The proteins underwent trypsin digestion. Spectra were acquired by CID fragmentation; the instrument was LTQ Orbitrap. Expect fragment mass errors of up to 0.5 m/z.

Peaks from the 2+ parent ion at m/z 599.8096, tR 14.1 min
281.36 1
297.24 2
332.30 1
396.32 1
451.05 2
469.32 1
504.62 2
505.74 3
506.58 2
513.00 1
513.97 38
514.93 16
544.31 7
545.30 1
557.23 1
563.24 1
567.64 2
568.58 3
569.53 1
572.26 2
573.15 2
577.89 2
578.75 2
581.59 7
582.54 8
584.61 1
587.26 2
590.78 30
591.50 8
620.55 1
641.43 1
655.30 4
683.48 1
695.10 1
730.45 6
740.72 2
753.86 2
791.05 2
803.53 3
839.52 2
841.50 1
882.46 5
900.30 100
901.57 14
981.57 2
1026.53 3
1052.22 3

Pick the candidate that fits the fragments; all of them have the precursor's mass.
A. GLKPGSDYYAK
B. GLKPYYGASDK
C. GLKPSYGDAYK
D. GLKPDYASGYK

GLKPGSDYYAK, option A. Matched b and y ion counts: 9 for A, 7 for B, 6 for C and 6 for D.

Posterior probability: 0.99
Fragment matches: y9-H2O^2 = 505.74, y4 = 544.31, y4 13C = 545.30, precursor-H2O^2 = 590.78, b7 = 655.30, y8-H2O = 882.46, y8 = 900.30